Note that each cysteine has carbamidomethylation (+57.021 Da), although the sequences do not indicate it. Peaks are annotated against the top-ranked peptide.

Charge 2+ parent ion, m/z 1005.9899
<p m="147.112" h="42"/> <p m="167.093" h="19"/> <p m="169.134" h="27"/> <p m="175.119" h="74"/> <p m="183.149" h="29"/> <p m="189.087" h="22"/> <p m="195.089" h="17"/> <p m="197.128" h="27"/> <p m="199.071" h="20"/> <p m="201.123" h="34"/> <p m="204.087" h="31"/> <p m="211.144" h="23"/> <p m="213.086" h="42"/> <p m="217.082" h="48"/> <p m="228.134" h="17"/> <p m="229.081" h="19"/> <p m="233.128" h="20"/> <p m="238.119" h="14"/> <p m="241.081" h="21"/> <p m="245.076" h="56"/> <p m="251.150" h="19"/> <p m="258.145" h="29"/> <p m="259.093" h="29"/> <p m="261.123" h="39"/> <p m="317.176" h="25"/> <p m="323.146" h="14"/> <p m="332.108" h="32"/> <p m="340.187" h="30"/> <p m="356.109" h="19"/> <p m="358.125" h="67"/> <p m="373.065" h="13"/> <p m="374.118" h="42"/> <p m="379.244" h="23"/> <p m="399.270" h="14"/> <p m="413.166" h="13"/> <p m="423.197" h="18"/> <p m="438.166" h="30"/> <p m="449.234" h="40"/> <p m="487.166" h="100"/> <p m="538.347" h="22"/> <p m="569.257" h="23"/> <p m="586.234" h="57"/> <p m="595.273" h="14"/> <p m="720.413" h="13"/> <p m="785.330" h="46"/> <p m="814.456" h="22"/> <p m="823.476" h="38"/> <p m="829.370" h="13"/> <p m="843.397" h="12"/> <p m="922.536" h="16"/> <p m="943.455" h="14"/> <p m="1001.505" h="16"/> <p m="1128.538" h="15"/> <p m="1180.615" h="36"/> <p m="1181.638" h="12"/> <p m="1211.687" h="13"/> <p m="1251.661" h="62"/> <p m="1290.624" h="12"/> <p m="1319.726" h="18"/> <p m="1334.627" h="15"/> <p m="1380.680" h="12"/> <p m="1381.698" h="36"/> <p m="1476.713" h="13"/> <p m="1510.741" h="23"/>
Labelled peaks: 175.119: y1, 538.347: y4, 823.476: y7, 922.536: y8, 1180.615: y10, 1251.661: y11, 217.082: b2, 199.071: b2-18, 413.166: b4-18, 189.087: a2
Peptide matches:
#1 SEVDAEEAEEVGVEHLLR [probable]
PTMs: none
Explained intensity: 20%
Bonds covered: 7 of 17
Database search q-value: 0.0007

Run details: Species sampled: Schistosoma mansoni. The sample: material: male posterior third (back end); time: adult, 45 days after mouse infection; sex: male. Digestion: trypsin.